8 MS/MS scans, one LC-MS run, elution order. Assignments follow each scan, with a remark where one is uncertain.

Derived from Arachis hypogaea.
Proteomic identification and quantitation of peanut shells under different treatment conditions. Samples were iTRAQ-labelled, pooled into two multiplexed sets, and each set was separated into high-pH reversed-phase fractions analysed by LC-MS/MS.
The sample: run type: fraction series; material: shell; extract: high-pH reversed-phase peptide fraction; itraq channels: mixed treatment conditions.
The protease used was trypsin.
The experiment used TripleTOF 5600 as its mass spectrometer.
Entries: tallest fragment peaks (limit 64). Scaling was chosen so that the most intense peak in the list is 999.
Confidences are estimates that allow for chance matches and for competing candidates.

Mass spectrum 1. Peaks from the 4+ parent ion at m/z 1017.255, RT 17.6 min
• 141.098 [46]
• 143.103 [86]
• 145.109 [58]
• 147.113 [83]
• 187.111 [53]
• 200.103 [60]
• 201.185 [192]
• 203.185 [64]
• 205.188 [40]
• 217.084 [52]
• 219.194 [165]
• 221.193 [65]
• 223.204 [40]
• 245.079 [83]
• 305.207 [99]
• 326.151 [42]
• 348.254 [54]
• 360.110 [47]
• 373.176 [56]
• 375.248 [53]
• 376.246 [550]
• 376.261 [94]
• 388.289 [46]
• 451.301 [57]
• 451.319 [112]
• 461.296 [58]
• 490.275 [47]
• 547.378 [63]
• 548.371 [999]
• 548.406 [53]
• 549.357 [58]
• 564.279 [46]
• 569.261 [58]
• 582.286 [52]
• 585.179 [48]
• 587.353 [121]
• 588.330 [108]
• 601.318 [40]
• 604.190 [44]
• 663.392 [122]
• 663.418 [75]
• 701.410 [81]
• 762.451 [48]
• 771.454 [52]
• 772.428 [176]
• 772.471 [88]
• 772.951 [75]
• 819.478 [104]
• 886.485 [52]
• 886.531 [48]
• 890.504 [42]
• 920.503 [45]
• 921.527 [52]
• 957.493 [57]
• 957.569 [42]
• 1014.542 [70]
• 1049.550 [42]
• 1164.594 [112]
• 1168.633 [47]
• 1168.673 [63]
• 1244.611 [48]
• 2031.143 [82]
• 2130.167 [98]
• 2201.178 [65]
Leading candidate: [iTRAQ8plex]-APN[Deamidated]LANAGPK[iTRAQ8plex]PESSSVAQDDEDVDETGVDPK[iTRAQ8plex] (more likely than not) or [iTRAQ8plex]-APNLAN[Deamidated]AGPK[iTRAQ8plex]PESSSVAQDDEDVDETGVDPK[iTRAQ8plex] (less likely)
Fragment assignments, taking the likeliest candidate: 451.319 is y1, 548.371 is y2, 663.392 is y3, 762.451 is y4, 819.478 is y5, 1049.550 is y7, 1164.594 is y8, 376.246 is b1, 588.330 is b3, 701.410 is b4, 772.428 is b5, 886.485 is b6, 1014.542 is b8, 2130.167 is b16, 2201.178 is b17, 920.503 is b13-NH3++, 348.254 is a1, 200.103 is int(AQ), 582.286 is int(PN[Deamidated]LANA)

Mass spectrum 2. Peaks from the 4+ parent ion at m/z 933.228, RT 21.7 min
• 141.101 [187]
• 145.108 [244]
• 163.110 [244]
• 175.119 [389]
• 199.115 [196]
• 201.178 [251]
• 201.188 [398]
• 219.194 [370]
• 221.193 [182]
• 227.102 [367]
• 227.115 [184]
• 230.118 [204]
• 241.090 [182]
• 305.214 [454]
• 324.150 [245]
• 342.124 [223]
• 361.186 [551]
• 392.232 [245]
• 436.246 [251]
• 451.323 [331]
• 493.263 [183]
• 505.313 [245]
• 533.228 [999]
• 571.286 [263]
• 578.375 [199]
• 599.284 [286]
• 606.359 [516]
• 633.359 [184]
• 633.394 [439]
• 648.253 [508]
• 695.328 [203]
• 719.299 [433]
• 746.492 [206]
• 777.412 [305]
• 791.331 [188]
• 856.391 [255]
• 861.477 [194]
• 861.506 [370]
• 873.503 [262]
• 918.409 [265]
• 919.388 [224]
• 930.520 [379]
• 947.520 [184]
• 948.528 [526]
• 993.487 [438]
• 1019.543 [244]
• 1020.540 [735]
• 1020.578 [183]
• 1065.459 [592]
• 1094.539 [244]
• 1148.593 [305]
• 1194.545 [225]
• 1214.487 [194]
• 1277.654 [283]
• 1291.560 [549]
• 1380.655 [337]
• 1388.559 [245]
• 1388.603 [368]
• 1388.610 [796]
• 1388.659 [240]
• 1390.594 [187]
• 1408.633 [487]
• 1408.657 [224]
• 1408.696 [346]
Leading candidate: [iTRAQ8plex]-SLQLDSAEETN[Deamidated]GSVTPEDVK[iTRAQ8plex]PEEVDK[iTRAQ8plex] (more likely than not) or [iTRAQ8plex]-SLQLDSAEETNGSVTPEDVK[iTRAQ8plex]PEEVDK[iTRAQ8plex] with an M+1 precursor (less likely)
Fragment assignments, taking the likeliest candidate: 451.323 is y1, 1020.540 is y6, 633.394 is b3, 861.506 is b5, 948.528 is b6, 1148.593 is b8, 1277.654 is b9, 930.520 is b6-H2O, 305.214 is whole tag

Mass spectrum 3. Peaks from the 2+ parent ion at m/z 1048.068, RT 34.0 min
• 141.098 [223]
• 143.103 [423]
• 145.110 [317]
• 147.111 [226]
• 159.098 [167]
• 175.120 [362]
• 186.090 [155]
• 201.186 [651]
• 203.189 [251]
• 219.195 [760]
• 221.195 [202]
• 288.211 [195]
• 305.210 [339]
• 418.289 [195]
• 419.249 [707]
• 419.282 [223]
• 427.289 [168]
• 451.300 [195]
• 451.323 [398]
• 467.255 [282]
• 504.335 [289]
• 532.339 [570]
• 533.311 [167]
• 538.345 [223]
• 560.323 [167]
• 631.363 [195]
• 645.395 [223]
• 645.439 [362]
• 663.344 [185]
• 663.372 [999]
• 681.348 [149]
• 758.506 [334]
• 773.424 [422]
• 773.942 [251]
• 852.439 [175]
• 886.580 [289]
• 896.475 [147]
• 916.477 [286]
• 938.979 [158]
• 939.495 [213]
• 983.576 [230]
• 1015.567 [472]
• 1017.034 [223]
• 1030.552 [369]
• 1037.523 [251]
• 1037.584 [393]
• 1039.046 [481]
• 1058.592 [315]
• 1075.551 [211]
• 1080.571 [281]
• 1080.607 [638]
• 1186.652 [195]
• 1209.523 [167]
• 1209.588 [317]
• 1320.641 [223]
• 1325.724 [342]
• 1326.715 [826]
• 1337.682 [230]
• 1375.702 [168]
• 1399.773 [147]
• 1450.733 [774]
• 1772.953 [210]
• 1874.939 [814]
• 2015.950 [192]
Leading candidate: [iTRAQ8plex]-NLILQGDATFSASK[iTRAQ8plex] + a sodium ion in place of a proton (+21.982 Da) (site open) (highly likely)
Fragment assignments: 451.323 is y1, 538.345 is y2, 1015.567 is y7, 1209.588 is y9, 1337.682 is y10, 1450.733 is y11, 419.249 is b1, 532.339 is b2, 758.506 is b4, 886.580 is b5, 1080.607 is b7, 1399.773 is b10, 1320.641 is y10-NH3, 773.424 is y12-H2O++, 504.335 is a2, 305.210 is whole tag

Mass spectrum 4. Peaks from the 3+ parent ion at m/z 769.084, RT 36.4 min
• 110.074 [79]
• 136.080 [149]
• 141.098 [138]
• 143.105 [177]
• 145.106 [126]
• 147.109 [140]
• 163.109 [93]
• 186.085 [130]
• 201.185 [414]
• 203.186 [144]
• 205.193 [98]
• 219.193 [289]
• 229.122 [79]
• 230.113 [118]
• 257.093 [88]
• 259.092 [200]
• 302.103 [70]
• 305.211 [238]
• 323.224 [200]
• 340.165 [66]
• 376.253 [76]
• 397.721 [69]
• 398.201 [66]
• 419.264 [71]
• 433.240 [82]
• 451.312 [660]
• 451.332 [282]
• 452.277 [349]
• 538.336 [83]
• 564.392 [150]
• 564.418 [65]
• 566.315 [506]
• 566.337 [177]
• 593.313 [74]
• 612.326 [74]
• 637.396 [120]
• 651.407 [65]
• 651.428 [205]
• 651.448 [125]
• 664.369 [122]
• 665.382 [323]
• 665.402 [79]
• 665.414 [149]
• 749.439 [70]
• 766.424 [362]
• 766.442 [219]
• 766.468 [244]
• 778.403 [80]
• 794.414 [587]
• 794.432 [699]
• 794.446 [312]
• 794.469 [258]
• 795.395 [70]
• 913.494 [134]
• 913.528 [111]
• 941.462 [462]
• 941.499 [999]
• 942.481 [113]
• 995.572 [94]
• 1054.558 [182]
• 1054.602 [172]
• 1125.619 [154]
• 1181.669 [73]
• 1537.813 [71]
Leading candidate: [iTRAQ8plex]-FNVEFIAGGATQN[Deamidated]SIK[iTRAQ8plex] (almost certain)
Modifications: an iTRAQ 8-plex tag on the N-terminus, deamidation on N13 and an iTRAQ 8-plex tag on K16
Bond coverage: 12 of 15
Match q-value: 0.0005
Protein's organism: Arachis hypogaea
Fragment assignments: 451.312 is y1, 564.392 is y2, 651.428 is y3, 766.468 is y4, 995.572 is y6, 452.277 is b1, 566.315 is b2, 665.402 is b3, 794.432 is b4, 941.499 is b5, 1054.602 is b6, 1125.619 is b7, 749.439 is y4-NH3, 538.336 is a2, 637.396 is a3, 186.085 is int(AGG), 230.113 is int(GAT), 305.211 is whole tag

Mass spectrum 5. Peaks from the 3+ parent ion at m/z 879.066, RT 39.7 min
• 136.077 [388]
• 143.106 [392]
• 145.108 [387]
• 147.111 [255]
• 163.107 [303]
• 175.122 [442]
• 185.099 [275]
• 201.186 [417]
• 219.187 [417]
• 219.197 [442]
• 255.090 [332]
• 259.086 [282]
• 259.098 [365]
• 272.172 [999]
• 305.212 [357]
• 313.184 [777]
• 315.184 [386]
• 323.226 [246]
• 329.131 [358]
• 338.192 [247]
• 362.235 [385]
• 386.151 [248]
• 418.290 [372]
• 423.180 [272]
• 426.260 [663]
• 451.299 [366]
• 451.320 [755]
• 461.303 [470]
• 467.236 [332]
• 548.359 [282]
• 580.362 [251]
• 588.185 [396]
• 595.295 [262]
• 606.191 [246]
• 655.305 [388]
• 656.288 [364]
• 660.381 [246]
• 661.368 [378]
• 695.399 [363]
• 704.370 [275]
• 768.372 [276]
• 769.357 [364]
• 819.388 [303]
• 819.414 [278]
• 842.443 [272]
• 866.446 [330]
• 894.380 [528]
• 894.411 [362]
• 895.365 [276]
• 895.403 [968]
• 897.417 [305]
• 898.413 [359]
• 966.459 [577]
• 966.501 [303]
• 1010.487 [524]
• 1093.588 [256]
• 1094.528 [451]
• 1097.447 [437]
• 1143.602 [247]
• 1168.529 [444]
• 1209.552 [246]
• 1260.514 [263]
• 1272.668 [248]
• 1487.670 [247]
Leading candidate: [iTRAQ8plex]-GVDQN[Deamidated]FQDEEGTLEIGMEYR (highly likely) or [iTRAQ8plex]-GVDQ[Deamidated]NFQDEEGTLEIGMEYR (less likely)
Modifications: an iTRAQ 8-plex tag on the N-terminus and deamidation on N5
Bond coverage: 10 of 19
Fragment assignments, taking the likeliest candidate: 175.122 is y1, 768.372 is y6, 897.417 is y7, 1010.487 is y8, 362.235 is b1, 461.303 is b2, 819.414 is b5, 966.501 is b6, 1094.528 is b7, 1209.552 is b8, 136.077 is imm Y, 305.212 is whole tag

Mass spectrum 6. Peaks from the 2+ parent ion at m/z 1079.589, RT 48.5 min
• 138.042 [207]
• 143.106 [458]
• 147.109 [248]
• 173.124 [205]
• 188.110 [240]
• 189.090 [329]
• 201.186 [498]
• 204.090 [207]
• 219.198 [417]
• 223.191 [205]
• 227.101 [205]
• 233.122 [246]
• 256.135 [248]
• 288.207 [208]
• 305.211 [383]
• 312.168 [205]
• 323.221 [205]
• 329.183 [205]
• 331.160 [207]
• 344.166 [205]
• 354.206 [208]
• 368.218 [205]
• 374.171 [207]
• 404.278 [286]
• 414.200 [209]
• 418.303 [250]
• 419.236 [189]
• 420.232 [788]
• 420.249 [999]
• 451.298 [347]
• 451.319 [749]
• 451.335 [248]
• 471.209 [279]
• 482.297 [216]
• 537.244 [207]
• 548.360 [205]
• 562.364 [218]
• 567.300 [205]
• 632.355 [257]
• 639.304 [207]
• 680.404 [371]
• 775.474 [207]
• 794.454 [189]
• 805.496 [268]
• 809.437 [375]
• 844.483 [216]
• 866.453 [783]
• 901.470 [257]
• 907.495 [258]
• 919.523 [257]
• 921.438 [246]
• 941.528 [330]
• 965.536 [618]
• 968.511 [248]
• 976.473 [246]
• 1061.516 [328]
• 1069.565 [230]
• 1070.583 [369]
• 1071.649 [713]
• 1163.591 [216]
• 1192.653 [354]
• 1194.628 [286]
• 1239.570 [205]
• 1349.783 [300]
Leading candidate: [iTRAQ8plex]-N[Deamidated]FLETGLIVGGWDK[iTRAQ8plex] (almost certain)
Modifications: an iTRAQ 8-plex tag on the N-terminus, deamidation on N1 and an iTRAQ 8-plex tag on K14
Bond coverage: 8 of 13
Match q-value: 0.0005
Fragment assignments: 451.319 is y1, 866.453 is y5, 965.536 is y6, 420.232 is b1, 567.300 is b2, 680.404 is b3, 809.437 is b4, 1349.783 is b10, 1070.583 is p-H2O++, 305.211 is whole tag

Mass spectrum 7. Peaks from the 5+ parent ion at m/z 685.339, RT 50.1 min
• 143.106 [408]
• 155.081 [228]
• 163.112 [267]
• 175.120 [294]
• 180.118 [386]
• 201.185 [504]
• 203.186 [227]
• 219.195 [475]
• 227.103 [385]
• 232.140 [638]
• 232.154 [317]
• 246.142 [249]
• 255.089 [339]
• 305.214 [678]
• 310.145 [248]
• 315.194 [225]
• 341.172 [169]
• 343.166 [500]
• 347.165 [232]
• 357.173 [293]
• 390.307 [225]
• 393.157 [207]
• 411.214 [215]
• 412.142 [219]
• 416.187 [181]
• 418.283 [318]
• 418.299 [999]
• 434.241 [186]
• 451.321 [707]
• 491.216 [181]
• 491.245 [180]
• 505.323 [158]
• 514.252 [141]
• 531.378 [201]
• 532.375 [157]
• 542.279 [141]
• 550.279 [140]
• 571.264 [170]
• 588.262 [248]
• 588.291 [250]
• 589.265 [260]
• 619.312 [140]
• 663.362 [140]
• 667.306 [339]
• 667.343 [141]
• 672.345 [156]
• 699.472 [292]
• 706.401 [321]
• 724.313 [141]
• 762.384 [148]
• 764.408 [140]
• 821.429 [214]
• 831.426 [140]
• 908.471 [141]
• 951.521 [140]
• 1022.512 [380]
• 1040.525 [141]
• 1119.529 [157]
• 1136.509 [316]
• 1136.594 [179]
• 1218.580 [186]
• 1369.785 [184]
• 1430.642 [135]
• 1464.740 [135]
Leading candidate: [iTRAQ8plex]-ISSNN[Deamidated]SNNVGDGLAFFIAAPETTIPPGSNGR (more likely than not) or [iTRAQ8plex]-ISSNNSNNVGDGLAFFIAAPETTIPPGSN[Deamidated]GR (less likely) or [iTRAQ8plex]-ISSN[Deamidated]NSNNVGDGLAFFIAAPETTIPPGSNGR (less likely)
Fragment assignments, taking the likeliest candidate: 175.120 is y1, 232.140 is y2, 418.299 is b1, 505.323 is b2, 706.401 is b4, 821.429 is b5, 908.471 is b6, 1022.512 is b7, 416.187 is y4-NH3, 667.306 is y7-NH3, 1119.529 is b8-NH3, 1218.580 is b9-NH3, 390.307 is a1, 542.279 is int(PETTI), 305.214 is whole tag

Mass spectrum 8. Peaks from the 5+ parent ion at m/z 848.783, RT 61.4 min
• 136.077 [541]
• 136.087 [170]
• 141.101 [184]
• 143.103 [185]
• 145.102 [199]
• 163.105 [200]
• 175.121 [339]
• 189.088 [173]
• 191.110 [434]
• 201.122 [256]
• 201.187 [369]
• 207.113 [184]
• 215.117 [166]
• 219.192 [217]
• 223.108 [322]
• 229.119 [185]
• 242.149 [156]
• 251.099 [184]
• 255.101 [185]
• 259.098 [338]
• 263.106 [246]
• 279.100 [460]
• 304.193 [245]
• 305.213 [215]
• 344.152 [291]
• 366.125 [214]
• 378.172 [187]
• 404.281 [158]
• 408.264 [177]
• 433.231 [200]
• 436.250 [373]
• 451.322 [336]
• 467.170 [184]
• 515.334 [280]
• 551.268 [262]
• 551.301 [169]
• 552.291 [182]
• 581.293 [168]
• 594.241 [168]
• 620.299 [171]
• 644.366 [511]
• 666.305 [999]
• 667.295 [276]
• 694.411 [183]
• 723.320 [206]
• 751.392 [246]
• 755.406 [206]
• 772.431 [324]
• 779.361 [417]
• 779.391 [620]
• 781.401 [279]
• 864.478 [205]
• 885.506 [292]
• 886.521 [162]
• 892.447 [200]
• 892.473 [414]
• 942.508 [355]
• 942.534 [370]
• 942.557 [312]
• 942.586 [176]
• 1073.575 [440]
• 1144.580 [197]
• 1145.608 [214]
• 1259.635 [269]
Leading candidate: [iTRAQ8plex]-MN[Deamidated]DLLTADGQDFFTSYDEVYDSFDAMGLQENLLR with an M+1 precursor (highly likely)
Modifications: an iTRAQ 8-plex tag on the N-terminus and deamidation on N2
Bond coverage: 12 of 33
Fragment assignments: 175.121 is y1, 515.334 is y4, 644.366 is y5, 772.431 is y6, 885.506 is y7, 942.534 is y8, 1073.575 is y9, 1259.635 is y11, 436.250 is b1, 666.305 is b3, 779.391 is b4, 892.473 is b5, 755.406 is y6-NH3, 408.264 is a1, 751.392 is a4, 864.478 is a5, 136.077 is imm Y, 305.213 is whole tag